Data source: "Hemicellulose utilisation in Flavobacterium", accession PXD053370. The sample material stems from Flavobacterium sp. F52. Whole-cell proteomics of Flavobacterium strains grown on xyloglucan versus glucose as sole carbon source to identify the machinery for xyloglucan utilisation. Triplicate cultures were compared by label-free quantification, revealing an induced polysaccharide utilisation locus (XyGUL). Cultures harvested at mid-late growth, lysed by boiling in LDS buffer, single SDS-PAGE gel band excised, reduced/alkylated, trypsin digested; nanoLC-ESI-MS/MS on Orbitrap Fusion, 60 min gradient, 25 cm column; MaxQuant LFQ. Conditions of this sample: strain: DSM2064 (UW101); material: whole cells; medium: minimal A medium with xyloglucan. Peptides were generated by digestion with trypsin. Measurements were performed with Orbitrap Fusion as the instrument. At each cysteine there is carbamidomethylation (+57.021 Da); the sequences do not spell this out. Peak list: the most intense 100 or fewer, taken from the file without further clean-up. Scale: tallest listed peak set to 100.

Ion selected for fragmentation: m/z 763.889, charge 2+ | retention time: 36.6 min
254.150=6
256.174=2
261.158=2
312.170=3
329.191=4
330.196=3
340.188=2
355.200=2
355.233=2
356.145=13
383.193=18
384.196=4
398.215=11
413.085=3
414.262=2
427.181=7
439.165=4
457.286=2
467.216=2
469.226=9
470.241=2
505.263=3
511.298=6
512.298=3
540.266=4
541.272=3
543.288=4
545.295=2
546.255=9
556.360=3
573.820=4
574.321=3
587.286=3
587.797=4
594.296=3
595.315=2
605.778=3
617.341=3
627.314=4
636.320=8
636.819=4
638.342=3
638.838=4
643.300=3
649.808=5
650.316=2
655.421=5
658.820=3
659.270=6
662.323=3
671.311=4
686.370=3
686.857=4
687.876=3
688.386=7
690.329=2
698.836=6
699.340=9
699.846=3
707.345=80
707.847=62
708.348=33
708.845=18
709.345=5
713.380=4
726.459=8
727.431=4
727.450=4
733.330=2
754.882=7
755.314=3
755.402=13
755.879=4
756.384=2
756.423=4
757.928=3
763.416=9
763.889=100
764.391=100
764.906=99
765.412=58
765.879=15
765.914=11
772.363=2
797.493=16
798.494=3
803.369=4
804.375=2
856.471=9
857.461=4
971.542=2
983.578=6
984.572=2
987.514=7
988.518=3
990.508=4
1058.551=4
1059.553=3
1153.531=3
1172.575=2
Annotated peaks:
m/z 261.158: y3 +GGK
m/z 398.215: y4 +H
m/z 511.298: y5 +L
m/z 856.471: y8 +TMI
m/z 987.514: y9 +M
m/z 1058.551: y10 +A
m/z 594.296: y11++ +E
m/z 658.820: y12++ +E
m/z 707.345: y13++ +P
m/z 340.188: b3 +IPE
m/z 469.226: b4 +E
m/z 540.266: b5 +A
m/z 671.311: b6 +M
m/z 772.363: b7 +T
m/z 662.323: b12++
m/z 649.808: y12-H2O++
m/z 698.836: y13-NH3++
m/z 754.882: prec-H2O++
m/z 763.889: prec++
m/z 356.145: internal PEE
m/z 427.181: internal PEEA
m/z 659.270: internal PEEAMT
m/z 512.298: y5 isotope
m/z 699.340: y13-NH3++ isotope
m/z 699.846: y13-NH3++ 2nd isotope
m/z 707.847: y13++ isotope
m/z 708.348: y13++ 2nd isotope
m/z 708.845: y13++ 3rd isotope
m/z 764.391: prec++ isotope
m/z 988.518: y9 isotope
m/z 1059.553: y10 isotope
Call: IPEEAMTMILHGGK
Probability: 99%
Also possible: n/a
Calculated mass: 1525.7633 Da
Intensity explained: 54%
Backbone bonds with an ion: 11 of 13
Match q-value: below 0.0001
Observed mass: 1525.763 Da